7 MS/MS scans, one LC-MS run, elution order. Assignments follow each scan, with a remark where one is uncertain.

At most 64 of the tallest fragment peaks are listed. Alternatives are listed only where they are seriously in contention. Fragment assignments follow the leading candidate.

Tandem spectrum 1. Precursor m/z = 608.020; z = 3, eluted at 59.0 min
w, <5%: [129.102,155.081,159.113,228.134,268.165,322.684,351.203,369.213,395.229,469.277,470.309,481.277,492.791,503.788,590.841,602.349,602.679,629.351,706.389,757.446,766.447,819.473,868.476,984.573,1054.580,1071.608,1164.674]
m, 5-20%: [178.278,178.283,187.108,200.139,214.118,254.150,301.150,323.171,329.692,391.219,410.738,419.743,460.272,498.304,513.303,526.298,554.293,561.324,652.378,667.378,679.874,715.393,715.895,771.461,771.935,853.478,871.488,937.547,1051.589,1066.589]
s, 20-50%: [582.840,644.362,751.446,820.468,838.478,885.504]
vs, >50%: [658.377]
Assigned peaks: 658.377: y6 | 329.692: y6^2 | 757.446: y7 +V | 984.573: y9 +QV | 492.791: y9^2 | 838.478: b8 | 419.743: b8^2 | 1164.674: b11 +QVV | 582.840: b11^2 | 214.118: y4-NH3^2 | 254.150: b5-H2O^2 | 820.468: b8-H2O | 410.738: b8-H2O^2 | 602.349: precursor-NH3^3 | 602.679: precursor-NH3^3 13C
Peptide: IDPAKDVVQVVITAPTR
Confidence: 25%
Close rivals: anything else 75%

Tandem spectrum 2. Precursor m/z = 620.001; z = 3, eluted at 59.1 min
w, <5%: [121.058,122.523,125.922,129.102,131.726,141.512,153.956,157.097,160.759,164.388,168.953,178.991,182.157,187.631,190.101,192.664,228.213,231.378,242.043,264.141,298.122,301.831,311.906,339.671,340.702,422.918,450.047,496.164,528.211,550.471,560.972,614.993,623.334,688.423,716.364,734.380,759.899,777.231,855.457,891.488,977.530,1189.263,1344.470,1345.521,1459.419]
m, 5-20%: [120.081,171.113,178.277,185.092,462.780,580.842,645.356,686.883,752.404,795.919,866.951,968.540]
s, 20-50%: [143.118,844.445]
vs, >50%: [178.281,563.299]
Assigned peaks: 688.423: y6 | 462.780: y8^2 +HV | 580.842: y10^2 +VH | 686.883: y12^2 +PD | 752.404: y13^2 +M | 795.919: y14^2 +S | 844.445: y15^2 +P | 563.299: y15^3 | 171.113: b2 +AV | 129.102: y1-H2O | 143.118: a2 | 528.211: int. PSMPD
Peptide: AVPSMPDVHHVSLDLLK
Confidence: 90%
Calculated mass: 1856.9819 Da
Order taken from the database: A1-V2, P6-D7, V8-H9, H10-V11, S12-K17

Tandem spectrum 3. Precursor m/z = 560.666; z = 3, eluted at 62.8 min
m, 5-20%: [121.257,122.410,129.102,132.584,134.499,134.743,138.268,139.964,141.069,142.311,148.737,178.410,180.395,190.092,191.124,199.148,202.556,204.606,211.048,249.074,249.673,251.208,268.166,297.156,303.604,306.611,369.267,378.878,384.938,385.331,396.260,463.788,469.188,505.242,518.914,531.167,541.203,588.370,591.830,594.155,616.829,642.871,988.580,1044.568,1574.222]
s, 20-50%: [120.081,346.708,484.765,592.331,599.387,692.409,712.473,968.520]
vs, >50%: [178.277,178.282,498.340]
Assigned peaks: 498.340: y4 | 249.673: y4^2 | 599.387: y5 +T | 712.473: y6 +I | 988.580: y8 +FE | 642.871: y11^2 +PAQ | 396.260: b4 | 692.409: b7 +PAQ | 346.708: b7^2 | 968.520: b9 +FE | 484.765: b9^2 | 591.830: b11^2 +IT | 268.166: int. GPI | 297.156: int. PAQ | 120.081: imm F
Peptide: KGPIPAQFEITPILR
Confidence: 90%
Calculated mass: 1678.9770 Da
Order taken from the database: K1-I4, P5-Q7, F8-E9, P12-R15

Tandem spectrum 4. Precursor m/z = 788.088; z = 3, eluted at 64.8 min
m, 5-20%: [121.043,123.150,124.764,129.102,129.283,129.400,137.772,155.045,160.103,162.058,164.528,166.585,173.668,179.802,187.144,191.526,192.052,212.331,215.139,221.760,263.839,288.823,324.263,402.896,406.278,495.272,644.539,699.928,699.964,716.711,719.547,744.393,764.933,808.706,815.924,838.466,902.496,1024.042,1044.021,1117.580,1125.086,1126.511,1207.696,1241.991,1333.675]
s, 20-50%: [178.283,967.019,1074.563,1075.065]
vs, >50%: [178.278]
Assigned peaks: 764.933: y13^2 | 838.466: y14^2 +F | 902.496: y15^2 +Q | 967.019: y16^2 +E | 1024.042: y17^2 +N | 1074.563: y18^2 +T | 716.711: y18^3 | 1125.086: y19^2 +T | 215.139: b2 +IT | 129.102: y1-H2O | 187.144: a2 | 1075.065: y18^2 13C
Peptide: ITTNEQFNELIQSDKEIIVK
Confidence: 90%
Calculated mass: 2361.2428 Da
Order taken from the database: N8-K20

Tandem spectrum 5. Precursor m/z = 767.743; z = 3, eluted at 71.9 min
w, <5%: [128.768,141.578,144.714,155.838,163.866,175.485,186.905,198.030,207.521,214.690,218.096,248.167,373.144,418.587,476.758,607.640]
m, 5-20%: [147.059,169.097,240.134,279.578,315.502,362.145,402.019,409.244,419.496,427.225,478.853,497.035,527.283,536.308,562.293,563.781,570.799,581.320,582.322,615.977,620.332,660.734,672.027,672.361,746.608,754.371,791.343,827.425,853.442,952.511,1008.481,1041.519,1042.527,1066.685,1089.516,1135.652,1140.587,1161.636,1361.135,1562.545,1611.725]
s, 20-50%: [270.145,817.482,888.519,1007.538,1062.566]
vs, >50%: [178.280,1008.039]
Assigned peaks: 536.308: y4 | 817.482: y7 +PAL | 409.244: y7^2 | 888.519: y8 +A | 1062.566: y9 +C[+71.0371] | 1161.636: y10 +V | 581.320: y10^2 | 1007.538: y19^2 | 672.027: y19^3 | 527.283: b6 | 1041.519: b11 | 1140.587: b12 +V | 570.799: b12^2 | 620.332: b13^2 +V | 270.145: b3-H2O | 240.134: int. PAA | 672.361: y19^3 13C | 1008.039: y19^2 13C | 1042.527: b11 13C
Peptide: SSIPAADKAEAVVC[+71.0371]APALFLEK
Confidence: 90%

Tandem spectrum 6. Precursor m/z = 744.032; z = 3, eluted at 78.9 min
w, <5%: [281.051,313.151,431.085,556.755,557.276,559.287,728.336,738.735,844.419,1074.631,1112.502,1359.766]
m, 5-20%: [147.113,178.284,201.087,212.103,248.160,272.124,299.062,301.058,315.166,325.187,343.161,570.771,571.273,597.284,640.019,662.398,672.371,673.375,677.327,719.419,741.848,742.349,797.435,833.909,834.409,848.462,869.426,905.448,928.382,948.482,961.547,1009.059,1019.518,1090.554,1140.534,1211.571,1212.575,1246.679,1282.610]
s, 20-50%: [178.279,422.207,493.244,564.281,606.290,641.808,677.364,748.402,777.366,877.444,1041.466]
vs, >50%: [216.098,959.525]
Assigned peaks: 147.113: y1 +K | 248.160: y2 +T | 422.207: y3 +C[+71.0371] | 493.244: y4 +A | 564.281: y5 +A | 677.364: y6 +I | 748.402: y7 +A | 877.444: y8 +E | 948.482: y9 +A | 1019.518: y10 +A | 1090.554: y11 +A | 928.382: b8 | 1041.466: b9 +L | 1140.534: b10 +V | 570.771: b10^2 | 1211.571: b11 +A | 606.290: b11^2 | 1282.610: b12 +A | 641.808: b12^2 | 677.327: b13^2 +A | 741.848: b14^2 +E | 777.366: b15^2 +A | 833.909: b16^2 +I | 869.426: b17^2 +A | 834.409: y16-H2O^2 | 597.284: b11-H2O^2 | 201.087: int. AE | 272.124: int. AAE | 343.161: int. AAAE | 571.273: b10^2 13C | 742.349: b14^2 13C | 1212.575: b11 13C
Peptide: STEINHDMLVAAAEAIAAC[+71.0371]TK
Confidence: 90%

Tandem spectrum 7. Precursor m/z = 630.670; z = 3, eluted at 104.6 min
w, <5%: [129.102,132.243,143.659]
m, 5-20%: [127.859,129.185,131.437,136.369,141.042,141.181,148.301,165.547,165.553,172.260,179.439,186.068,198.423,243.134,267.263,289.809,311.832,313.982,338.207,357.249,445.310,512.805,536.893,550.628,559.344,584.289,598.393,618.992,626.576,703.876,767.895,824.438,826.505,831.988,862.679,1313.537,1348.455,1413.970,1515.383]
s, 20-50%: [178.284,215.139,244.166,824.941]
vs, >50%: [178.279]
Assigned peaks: 244.166: y2 +PK | 357.249: y3 +I | 598.393: y5 +QI | 826.505: y7 +DI | 767.895: y13^2 | 824.438: y14^2 +L | 243.134: b2 +EL | 129.102: y1-H2O | 338.207: b3-H2O | 215.139: a2
Peptide: ELLEEHNAQDIQIIPK
Confidence: 90%
Calculated mass: 1888.9894 Da
Order taken from the database: E1-L2, E4-Q9, D10-I11, Q12-I13, P15-K16

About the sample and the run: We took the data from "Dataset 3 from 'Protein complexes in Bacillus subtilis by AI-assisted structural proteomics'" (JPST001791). The origin of the sample is Bacillus subtilis subsp. subtilis str. 168. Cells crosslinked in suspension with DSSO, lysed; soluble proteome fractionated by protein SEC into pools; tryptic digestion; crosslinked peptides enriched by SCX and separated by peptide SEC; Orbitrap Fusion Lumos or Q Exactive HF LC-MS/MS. Conditions of this sample: strain: 168; material: cells, soluble proteome; treatment: in-cell crosslinking with DSSO; extract: crosslinked peptides enriched by cation exchange and size exclusion chromatography. Digestion enzyme: trypsin. Instrument used: Orbitrap Fusion Lumos.